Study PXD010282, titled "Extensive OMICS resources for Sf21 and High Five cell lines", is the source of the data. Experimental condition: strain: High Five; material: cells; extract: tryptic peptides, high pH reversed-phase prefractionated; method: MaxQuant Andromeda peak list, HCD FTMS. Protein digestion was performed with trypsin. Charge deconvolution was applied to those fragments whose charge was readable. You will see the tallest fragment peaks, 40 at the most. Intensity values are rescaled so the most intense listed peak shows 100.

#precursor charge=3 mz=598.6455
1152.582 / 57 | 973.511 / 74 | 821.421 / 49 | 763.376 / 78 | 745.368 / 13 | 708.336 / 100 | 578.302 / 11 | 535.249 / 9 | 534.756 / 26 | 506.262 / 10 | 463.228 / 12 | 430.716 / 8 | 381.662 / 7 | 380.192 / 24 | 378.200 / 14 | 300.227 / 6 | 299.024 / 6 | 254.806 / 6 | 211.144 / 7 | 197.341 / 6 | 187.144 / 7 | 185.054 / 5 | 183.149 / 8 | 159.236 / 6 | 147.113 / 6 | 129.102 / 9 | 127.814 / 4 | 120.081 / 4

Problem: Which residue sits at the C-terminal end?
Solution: Lysine (K)

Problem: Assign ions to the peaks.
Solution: 147.113 y1 +K | 378.200 y4 +SGS | 506.262 y5 +Q | 708.336 y7 +MA | 821.421 y8 +I | 380.192 b3 +ELH | 578.302 b5 +PT | 763.376 b7 +NA | 430.716 b8++ +P | 973.511 b9 +L | 129.102 y1-H2O | 745.368 b7-H2O | 183.149 internal-PL-CO | 211.144 internal-PL

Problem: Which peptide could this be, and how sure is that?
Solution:
#1 ELHPTNAPLIMAQSGSK 99%

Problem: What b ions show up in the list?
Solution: b3, b5, b7, b8 and b9.

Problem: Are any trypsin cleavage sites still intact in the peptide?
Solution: No site was missed.

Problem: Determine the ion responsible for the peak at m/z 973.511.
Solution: m/z 973.511 is identified as b9, representing the first 9 residues (ELHPTNAPL), charge 1+.